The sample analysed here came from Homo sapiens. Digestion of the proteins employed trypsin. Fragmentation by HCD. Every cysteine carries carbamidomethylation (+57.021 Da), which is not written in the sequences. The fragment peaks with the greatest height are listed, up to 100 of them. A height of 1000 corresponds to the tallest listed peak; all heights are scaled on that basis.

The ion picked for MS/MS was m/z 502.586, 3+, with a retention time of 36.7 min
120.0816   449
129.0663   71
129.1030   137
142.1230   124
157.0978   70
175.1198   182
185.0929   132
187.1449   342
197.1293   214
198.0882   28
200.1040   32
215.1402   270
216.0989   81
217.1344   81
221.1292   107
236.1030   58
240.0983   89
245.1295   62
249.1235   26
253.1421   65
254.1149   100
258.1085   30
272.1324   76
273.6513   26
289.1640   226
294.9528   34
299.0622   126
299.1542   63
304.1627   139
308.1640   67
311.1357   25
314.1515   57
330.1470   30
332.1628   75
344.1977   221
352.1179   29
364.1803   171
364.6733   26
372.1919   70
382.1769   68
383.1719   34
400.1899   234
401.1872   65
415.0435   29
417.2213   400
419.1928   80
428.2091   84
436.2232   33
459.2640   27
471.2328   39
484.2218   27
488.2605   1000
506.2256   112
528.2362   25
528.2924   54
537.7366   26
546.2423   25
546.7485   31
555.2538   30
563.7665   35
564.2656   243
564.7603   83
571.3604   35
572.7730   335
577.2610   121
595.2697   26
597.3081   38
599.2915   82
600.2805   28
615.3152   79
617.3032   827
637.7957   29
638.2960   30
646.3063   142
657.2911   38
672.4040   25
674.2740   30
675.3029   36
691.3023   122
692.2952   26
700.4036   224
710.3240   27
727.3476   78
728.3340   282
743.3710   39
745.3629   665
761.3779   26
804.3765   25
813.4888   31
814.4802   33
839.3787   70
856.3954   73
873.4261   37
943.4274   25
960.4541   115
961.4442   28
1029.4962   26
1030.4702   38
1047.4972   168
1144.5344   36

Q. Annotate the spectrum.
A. 175.1198 = y1 +R, 289.1640 = y2 +N, 417.2213 = y3 +Q, 488.2605 = y4 +A, 617.3032 = y5 +E, 745.3629 = y6 +Q, 873.4261 = y7 +Q, 960.4541 = y8 +S, 1047.4972 = y9 +S, 1144.5344 = y10 +P, 572.7730 = y10++, 646.3063 = y11++ +F, 215.1402 = b2 +IT, 459.2640 = b4 +FP, 761.3779 = b7 +SSQ, 272.1324 = y2-NH3, 400.1899 = y3-NH3, 471.2328 = y4-NH3, 599.2915 = y5-H2O, 600.2805 = y5-NH3, 727.3476 = y6-H2O, 728.3340 = y6-NH3, 364.1803 = y6-H2O++, 364.6733 = y6-NH3++, 856.3954 = y7-NH3, 428.2091 = y7-H2O++, 943.4274 = y8-NH3, 1030.4702 = y9-NH3, 563.7665 = y10-H2O++, 564.2656 = y10-NH3++, 637.7957 = y11-NH3++, 197.1293 = b2-H2O, 344.1977 = b3-H2O, 615.3152 = b6-H2O, 743.3710 = b7-H2O, 187.1449 = a2, 157.0978 = int. PS-CO, 185.0929 = int. PS, 198.0882 = int. SQ-H2O, 200.1040 = int. AQ, 216.0989 = int. SQ, 217.1344 = int. FP-CO, 221.1292 = int. TF-CO, 240.0983 = int. QE-H2O, 245.1295 = int. FP, 249.1235 = int. TF, 258.1085 = int. QE, 314.1515 = int. FPS-H2O, 332.1628 = int. FPS, 419.1928 = int. FPSS, 657.2911 = int. PSSQQE, 120.0816 = imm F, 638.2960 = y11-NH3++ iso1

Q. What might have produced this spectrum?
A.
- ITFPSSQQEAQNR	99%